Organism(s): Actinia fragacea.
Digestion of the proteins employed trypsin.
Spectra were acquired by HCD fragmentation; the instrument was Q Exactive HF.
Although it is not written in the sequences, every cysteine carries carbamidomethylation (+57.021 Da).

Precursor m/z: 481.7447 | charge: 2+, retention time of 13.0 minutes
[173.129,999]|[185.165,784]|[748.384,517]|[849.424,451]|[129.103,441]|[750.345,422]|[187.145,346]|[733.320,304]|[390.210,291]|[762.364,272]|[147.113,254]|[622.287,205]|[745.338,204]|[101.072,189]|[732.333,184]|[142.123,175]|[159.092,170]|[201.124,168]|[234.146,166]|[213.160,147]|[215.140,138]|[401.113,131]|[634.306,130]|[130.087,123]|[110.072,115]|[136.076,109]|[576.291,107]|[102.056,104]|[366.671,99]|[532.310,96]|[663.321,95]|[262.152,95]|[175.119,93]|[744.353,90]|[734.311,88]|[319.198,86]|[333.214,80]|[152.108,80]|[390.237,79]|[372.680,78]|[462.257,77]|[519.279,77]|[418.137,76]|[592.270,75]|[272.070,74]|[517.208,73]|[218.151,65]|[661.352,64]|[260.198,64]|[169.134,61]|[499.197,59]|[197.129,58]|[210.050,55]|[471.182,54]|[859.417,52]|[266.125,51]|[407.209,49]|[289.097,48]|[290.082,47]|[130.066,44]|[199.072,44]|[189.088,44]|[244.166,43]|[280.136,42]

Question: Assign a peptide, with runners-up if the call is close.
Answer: SIQDEATAK
P(correct): 0.99
Next best: n/a

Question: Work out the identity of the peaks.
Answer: 173.129 [a2] | 129.103 [y1-H2O] | 762.364 [y7] | 147.113 [y1] | 745.338 [b7] | 101.072 [Q immonium] | 201.124 [b2] | 634.306 [y6] | 130.087 [y1-NH3] | 102.056 [E immonium] | 744.353 [y7-H2O] | 319.198 [y3] | 390.237 [y4] | 372.680 [y7-H2O++] | 519.279 [y5] | 218.151 [y2]

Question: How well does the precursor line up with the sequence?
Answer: +3.3 ppm, based on a calculated m/z of 481.7431.

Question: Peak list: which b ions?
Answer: b2 and b7.

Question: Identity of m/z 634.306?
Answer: Ion y6 is the peak at m/z 634.306: the last 6 residues (DEATAK), charge 1+.

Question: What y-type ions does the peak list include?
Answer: y1, y2, y3, y4, y5, y6 and y7.